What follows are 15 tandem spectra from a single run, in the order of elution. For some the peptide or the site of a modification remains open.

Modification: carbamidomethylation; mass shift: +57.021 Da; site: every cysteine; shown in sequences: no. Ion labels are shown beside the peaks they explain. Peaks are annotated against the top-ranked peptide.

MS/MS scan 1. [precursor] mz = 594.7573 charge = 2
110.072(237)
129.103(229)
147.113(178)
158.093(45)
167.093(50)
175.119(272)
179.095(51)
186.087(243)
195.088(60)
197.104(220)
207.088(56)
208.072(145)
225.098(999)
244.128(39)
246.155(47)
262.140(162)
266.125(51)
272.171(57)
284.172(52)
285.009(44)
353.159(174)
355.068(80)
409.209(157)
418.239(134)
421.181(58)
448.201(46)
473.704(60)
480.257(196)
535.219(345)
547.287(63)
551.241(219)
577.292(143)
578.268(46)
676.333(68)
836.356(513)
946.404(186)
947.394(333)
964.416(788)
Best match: not identified

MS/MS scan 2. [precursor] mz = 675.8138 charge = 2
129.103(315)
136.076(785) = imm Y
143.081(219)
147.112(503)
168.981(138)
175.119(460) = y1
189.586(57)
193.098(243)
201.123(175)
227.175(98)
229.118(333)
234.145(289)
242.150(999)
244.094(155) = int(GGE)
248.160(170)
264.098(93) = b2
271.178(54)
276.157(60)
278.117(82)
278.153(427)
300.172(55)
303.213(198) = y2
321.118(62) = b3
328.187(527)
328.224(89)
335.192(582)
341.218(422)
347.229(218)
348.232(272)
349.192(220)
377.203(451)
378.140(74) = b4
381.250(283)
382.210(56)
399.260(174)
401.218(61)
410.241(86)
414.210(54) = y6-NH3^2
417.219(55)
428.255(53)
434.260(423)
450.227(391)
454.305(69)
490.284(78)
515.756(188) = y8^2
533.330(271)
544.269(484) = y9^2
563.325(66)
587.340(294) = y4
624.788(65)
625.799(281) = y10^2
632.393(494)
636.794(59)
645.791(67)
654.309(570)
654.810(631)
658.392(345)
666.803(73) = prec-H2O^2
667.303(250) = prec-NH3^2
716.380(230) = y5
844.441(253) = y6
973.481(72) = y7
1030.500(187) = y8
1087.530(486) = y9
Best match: [Carbamyl]-GYGGEQEHFKR, probability 85%; else other, probability 15%
Molecular formula: C58H83N19O19; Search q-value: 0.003; Protein match: Abscisic stress ripening protein (SHCRBa_250_M20_F_150, A0A059Q2X1)

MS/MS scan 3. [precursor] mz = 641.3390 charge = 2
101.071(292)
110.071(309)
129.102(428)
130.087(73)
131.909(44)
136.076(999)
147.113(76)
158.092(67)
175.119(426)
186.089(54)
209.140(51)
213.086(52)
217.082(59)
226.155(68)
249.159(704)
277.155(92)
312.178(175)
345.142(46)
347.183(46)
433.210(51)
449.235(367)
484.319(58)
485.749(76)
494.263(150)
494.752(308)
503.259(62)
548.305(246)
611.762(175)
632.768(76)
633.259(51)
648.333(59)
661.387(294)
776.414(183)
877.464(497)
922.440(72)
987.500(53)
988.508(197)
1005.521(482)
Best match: no confident match

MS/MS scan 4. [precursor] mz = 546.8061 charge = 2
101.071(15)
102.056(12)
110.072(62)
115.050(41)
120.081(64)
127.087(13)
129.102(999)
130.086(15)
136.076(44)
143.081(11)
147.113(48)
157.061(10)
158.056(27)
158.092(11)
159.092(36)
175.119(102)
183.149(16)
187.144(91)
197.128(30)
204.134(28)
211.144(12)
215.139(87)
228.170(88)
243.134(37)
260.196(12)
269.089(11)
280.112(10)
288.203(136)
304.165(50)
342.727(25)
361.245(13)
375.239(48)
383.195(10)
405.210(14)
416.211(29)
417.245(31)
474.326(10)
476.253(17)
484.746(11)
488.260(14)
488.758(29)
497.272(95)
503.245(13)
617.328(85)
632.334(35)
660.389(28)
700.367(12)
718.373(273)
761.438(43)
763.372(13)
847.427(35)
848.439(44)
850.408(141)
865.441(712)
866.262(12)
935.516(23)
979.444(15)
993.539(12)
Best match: unassigned

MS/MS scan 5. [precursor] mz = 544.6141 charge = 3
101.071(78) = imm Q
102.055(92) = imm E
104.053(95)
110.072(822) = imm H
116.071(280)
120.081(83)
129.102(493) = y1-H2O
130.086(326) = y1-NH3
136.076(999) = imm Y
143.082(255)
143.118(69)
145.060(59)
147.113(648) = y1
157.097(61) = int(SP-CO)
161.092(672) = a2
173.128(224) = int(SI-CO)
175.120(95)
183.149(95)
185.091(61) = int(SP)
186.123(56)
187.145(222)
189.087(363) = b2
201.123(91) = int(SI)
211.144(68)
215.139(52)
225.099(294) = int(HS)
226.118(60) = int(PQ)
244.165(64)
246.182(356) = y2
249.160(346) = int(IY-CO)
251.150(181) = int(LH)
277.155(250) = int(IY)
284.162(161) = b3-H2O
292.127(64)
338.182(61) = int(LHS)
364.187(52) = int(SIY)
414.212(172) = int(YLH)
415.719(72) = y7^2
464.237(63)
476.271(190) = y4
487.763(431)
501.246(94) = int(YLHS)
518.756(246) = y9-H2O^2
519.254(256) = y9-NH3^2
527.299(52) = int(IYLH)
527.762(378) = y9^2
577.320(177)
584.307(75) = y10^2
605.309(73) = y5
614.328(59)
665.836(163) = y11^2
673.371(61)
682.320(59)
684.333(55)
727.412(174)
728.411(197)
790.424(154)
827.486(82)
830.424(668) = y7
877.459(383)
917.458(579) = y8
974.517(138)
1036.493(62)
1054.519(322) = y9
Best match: TSIYLHSPQESE[Methyl]VK, probability 85%; else other, probability 15%
Molecular formula: C72H114N18O25; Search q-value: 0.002

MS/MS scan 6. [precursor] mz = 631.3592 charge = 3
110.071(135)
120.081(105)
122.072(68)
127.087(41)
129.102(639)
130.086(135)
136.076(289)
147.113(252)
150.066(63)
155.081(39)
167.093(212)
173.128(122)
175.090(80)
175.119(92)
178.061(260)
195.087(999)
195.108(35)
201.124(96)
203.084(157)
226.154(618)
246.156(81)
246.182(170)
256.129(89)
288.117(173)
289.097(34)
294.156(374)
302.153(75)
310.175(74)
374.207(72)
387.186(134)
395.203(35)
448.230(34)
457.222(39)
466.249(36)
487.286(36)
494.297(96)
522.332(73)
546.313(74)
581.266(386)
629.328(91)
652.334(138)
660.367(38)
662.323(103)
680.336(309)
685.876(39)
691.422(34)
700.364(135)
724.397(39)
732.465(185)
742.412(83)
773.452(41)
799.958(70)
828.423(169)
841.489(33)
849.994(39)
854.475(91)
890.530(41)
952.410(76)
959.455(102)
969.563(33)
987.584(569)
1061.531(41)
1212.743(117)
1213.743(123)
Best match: none found

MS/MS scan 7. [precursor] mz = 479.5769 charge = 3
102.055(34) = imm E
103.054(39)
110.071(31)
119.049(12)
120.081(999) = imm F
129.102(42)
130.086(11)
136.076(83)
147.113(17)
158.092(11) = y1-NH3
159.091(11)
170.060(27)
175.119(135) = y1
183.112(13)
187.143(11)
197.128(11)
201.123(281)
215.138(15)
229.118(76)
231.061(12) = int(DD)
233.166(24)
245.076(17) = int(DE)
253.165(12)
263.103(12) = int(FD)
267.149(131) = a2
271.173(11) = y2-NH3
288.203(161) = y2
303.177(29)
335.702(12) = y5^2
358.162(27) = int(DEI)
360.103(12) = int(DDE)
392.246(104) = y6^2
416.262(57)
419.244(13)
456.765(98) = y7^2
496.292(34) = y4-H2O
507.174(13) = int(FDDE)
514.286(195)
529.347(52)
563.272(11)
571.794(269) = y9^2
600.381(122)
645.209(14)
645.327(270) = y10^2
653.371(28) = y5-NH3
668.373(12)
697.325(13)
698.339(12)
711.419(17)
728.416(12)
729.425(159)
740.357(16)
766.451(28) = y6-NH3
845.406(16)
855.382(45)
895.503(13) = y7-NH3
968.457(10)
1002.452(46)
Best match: FFDDEIRPD[Methyl]LR, probability 70%; else FFDDEIR[Methyl]PDLR, probability 15%

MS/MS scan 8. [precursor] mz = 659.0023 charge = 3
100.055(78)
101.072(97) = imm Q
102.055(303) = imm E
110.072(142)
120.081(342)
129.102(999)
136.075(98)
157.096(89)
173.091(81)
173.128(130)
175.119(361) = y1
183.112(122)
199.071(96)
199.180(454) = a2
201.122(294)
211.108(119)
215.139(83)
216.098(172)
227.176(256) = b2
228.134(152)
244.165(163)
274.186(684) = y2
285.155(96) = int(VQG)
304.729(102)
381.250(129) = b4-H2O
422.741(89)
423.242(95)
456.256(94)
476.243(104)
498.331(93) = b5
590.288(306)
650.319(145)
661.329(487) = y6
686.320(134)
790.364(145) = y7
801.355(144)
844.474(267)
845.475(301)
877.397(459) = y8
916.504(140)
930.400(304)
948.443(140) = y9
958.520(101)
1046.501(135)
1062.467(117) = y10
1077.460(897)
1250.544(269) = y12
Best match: ILTAVVQGMNASEGNSD[Methyl]VR, probability 20%; else ILTAVVQGMNASE[Methyl]GNSDVR, probability 15%; else other, probability 65%

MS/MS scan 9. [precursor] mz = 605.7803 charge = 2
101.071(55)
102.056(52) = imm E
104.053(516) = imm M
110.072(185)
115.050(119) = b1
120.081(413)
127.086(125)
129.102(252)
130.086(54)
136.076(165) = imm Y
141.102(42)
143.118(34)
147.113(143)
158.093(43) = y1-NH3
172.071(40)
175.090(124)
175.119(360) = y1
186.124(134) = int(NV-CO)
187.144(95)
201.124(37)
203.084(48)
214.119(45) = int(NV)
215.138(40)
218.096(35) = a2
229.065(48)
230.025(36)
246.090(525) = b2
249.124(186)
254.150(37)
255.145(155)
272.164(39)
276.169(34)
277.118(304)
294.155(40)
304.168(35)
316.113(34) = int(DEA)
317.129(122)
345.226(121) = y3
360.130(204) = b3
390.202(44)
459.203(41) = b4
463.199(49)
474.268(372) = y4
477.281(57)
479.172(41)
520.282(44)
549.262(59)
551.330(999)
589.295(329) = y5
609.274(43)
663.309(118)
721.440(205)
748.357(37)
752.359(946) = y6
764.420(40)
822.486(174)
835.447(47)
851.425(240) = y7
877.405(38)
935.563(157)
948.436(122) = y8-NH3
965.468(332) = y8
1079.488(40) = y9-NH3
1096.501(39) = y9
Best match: [Carbamyl]-AMNVYDEAVR, probability 85%; else other, probability 15%
Molecular formula: C50H79N15O18S; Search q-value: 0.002

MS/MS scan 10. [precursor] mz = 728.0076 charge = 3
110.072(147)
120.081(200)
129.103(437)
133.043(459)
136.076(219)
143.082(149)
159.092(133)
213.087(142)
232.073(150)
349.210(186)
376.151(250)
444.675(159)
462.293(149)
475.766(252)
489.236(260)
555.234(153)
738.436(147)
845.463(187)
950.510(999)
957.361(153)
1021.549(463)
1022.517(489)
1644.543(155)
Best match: no reliable match

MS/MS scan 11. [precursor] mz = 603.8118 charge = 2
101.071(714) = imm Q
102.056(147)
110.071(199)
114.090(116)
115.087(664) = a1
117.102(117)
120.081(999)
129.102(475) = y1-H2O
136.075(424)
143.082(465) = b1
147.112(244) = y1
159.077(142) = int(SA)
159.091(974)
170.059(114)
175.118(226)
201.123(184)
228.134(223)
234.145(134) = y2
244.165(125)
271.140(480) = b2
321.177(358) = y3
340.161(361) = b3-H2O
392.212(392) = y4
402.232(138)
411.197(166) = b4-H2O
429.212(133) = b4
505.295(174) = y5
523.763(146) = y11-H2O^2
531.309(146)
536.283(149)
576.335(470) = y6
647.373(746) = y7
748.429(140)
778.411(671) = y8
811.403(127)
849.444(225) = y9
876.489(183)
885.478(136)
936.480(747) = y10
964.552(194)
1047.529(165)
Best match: [Carbamyl]-VQSAMAALASSK, probability 90%
Molecular formula: C49H87N15O18S; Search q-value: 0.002

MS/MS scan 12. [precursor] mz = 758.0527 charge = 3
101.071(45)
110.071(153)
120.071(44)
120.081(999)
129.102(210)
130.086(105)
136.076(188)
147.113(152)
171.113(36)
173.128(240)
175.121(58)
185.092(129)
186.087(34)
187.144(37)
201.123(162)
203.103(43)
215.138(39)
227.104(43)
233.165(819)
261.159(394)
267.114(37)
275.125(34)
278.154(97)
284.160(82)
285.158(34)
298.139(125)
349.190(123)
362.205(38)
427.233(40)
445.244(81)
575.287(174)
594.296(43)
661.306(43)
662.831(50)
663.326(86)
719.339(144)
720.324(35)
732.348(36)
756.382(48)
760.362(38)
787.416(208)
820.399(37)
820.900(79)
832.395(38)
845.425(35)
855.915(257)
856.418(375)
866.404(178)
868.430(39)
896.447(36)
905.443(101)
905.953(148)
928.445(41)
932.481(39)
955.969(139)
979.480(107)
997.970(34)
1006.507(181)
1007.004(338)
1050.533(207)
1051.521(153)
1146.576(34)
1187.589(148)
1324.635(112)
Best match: no peptide assigned

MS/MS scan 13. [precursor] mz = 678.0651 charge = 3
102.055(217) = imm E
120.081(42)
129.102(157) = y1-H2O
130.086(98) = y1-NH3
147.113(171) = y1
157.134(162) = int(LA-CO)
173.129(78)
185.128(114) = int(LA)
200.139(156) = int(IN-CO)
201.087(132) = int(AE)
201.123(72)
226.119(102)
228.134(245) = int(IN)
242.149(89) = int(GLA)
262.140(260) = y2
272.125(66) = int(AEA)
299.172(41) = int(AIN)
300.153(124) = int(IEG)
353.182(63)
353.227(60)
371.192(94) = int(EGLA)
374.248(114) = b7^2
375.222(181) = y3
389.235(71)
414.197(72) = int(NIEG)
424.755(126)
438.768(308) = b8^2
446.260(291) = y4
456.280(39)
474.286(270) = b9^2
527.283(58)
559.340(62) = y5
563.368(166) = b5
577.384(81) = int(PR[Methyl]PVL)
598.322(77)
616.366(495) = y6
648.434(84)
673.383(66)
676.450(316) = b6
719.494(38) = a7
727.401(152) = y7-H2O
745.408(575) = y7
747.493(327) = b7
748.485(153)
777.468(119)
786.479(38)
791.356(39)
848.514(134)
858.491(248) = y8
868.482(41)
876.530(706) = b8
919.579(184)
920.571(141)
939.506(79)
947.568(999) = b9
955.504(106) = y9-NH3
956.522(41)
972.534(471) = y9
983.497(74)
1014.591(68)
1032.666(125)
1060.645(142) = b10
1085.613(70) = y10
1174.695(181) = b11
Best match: VPR[Methyl]PVLAEAINIEGLALDK, probability 65%; else other, probability 35%

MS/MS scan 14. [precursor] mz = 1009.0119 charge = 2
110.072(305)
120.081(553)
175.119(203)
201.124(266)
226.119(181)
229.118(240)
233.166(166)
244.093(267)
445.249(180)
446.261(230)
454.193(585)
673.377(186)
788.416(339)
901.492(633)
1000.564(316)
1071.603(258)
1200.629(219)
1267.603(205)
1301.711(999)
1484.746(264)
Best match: no confident match

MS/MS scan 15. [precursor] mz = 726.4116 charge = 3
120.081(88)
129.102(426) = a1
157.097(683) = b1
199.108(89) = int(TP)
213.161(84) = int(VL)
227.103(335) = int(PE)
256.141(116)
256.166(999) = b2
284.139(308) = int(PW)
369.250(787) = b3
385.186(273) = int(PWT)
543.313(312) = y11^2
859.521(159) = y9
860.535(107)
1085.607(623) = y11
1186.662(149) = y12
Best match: [Carbamyl]-IVLLPEPWTPESGLVTAALK, probability 40%; else other, probability 60%

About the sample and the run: Peptides were produced with trypsin as the protease. MS/MS acquired on Q Exactive.